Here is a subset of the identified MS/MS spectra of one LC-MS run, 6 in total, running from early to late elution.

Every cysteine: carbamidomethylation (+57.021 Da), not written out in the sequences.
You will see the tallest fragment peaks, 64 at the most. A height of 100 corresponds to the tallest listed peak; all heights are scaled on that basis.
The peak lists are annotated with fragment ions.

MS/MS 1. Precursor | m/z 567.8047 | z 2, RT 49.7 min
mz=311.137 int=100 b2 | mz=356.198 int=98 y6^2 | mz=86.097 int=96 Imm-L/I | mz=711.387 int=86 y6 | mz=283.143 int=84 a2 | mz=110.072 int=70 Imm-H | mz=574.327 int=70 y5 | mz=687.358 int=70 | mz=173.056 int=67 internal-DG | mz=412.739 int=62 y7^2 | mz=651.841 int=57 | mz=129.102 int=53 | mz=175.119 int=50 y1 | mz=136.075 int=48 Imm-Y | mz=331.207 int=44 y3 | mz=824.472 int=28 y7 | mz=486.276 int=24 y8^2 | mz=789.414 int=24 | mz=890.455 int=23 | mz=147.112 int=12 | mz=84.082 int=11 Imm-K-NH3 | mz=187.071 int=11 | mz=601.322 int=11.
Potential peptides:
- YFIHKDGVR - 0.99
Chemical formula: C53H79N15O13; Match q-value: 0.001; Source protein: Ribonucleoside-diphosphate reductase (nrdA, Q88NM8); Protein positions: 307-315; Stretches of unproven order: K5-D6, G7-V8

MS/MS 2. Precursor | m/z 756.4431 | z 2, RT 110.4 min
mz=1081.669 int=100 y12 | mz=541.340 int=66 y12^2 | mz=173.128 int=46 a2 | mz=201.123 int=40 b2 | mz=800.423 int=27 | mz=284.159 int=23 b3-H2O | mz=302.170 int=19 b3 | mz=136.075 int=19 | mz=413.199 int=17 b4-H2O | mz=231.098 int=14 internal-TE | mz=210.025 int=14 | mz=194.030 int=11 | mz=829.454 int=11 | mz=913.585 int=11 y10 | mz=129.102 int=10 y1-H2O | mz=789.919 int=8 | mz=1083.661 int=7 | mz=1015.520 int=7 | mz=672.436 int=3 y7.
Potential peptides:
- SITEPAGALGVAGIKK - 0.90
Chemical formula: C67H118N18O21; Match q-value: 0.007; Source protein: L-threonine dehydratase (ilvA-II, Q88CN1); Protein positions: 273-288; Stretches of unproven order: S1-I2, P5-A6, G7-L9, G10-K16

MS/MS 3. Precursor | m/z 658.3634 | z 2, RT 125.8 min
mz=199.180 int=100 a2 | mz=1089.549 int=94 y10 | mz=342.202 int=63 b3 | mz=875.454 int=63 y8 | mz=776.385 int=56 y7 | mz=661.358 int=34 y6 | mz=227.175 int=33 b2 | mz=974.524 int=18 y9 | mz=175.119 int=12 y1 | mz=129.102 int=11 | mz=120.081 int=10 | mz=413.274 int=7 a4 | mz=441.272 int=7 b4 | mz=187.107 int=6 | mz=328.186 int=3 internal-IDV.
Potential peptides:
- IIDVVDTGNTLR - 0.99
Chemical formula: C56H98N16O20; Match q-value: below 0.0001; Source protein: ATP phosphoribosyltransferase (hisG, Q88P87); Protein positions: 152-163; Stretches of unproven order: T7-L11

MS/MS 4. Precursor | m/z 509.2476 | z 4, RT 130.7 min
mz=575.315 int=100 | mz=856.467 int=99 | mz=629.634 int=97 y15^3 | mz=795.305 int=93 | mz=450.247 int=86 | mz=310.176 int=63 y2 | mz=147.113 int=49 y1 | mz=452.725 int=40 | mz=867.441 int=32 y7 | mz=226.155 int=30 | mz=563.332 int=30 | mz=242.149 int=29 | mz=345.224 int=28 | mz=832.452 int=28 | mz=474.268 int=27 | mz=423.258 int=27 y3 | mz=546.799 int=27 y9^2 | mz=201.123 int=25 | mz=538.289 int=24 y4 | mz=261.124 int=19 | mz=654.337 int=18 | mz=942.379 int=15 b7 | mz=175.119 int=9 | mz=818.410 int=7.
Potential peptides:
- FGYRCEEPKDLTDLYK - 0.90
Chemical formula: C91H136N22O29S; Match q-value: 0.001; Source protein: Glutamyl-tRNA(Gln) amidotransferase subunit A (gatA, Q88PB9); Protein positions: 326-341; Stretches of unproven order: G2-E7, P8-K9, D10-T12

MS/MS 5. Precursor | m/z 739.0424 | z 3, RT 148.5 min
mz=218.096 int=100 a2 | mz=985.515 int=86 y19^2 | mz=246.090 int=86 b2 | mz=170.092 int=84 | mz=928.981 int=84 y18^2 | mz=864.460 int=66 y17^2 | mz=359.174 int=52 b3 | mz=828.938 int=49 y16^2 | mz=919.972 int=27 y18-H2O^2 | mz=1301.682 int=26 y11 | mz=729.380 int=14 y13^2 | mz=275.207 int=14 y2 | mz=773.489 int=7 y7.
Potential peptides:
- NMIEAGAAGVHFEDQLASVKK - 0.90
Chemical formula: C96H155N27O31S; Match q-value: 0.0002; Source protein: Isocitrate lyase (aceA, Q88FI0); Protein positions: 182-202; Stretches of unproven order: N1-M2, G6-A8, G9-V10, H11-D14, Q15-V19

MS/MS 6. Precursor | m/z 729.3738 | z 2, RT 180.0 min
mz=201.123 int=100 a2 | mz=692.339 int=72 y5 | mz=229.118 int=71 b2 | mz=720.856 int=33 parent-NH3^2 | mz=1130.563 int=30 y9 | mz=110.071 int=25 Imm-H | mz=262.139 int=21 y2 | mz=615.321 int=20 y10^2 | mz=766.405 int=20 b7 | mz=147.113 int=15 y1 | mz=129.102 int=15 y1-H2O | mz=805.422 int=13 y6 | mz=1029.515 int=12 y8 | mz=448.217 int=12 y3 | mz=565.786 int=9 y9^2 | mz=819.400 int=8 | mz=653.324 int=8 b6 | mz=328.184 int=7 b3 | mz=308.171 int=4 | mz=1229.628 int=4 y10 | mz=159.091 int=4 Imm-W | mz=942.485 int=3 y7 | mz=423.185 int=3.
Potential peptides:
- DIVTSHLPFWDK - 0.99
Chemical formula: C69H100N16O19; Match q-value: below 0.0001; Source protein: S-ureidoglycine aminohydrolase (allE, Q88H35); Protein positions: 40-51; Stretches of unproven order: D1-I2, P8-F9

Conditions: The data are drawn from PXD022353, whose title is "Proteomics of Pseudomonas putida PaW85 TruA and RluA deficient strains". The sample was sourced from Pseudomonas putida KT2440. Protease for the digest: trypsin. The mass spectrometer was LTQ Orbitrap XL.